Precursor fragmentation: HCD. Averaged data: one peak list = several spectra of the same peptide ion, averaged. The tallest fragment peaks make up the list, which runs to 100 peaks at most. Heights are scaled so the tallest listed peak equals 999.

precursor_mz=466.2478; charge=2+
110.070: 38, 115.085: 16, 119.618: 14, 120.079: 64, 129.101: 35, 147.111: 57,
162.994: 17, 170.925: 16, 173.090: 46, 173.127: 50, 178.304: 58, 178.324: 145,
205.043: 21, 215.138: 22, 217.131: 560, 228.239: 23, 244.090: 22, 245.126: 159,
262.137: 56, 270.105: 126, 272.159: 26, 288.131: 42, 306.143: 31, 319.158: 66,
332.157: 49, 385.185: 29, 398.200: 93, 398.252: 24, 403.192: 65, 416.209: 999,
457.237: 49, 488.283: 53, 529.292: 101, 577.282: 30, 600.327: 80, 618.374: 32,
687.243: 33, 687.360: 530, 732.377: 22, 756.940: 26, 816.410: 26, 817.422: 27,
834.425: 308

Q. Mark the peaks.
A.
y1 +K: 147.111
y2 +D: 262.137
y3 +G: 319.158
y4 +P: 416.209
y5 +L: 529.292
y6 +A: 600.327
y7 +S: 687.360
y8 +F: 834.425
b2 +PF: 245.126
b3 +S: 332.157
b4 +A: 403.192
y1-H2O: 129.101
y4-H2O: 398.200
y8-H2O: 816.410
b4-H2O: 385.185
a2: 217.131
precursor-H2O²⁺: 457.237
internal-PGD: 270.105
internal-SAL: 272.159
internal-FSA-H2O: 288.131
internal-FSA: 306.143
Imm-F: 120.079
y8-H2O+i: 817.422

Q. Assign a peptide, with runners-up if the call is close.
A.
- PFSALPGDK (confident)

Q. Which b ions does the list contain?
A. b2, b3 and b4.

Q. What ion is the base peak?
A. The ion observed at m/z 416.209 is y4. It represents the last 4 residues (PGDK), charge 1+.

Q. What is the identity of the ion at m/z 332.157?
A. m/z 332.157 is labelled b3, which refers to the first 3 residues (PFS), charge 1+.